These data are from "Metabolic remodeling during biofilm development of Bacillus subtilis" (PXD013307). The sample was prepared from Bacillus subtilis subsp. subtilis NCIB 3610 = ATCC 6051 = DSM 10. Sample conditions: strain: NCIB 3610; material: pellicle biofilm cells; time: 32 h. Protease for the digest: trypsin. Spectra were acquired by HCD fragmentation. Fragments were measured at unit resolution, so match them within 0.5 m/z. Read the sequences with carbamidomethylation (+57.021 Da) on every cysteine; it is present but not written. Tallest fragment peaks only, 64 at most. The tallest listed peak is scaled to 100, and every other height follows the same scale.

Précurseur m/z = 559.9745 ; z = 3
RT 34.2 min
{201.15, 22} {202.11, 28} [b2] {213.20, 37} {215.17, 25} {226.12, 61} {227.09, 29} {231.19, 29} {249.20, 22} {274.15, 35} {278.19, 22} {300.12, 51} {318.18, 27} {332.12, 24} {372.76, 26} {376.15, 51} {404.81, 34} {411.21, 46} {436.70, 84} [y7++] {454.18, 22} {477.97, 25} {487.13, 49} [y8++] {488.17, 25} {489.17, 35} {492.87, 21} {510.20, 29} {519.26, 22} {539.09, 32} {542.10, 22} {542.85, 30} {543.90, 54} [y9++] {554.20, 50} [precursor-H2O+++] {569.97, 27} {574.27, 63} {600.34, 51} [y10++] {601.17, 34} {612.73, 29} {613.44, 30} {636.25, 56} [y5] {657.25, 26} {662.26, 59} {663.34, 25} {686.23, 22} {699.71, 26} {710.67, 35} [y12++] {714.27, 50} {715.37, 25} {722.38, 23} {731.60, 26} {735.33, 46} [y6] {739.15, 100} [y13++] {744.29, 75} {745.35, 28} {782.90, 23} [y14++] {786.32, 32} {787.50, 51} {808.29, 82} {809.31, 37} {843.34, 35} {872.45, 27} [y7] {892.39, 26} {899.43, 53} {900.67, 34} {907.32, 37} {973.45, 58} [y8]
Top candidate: NSGGYLITHVGYLKR
Estimated confidence: 99%
Chemical formula: C76H120N22O21 | Calculated monoisotopic mass: 1676.8998 Da | Matched intensity: 27% | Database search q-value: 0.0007 | From protein: SPbeta prophage-derived uncharacterized protein YopA (yopA, O31937) | Organism: Bacillus subtilis | Observed mass: 1676.902 Da | Order not fixed by the main ion series: G4-Y5, G11-R15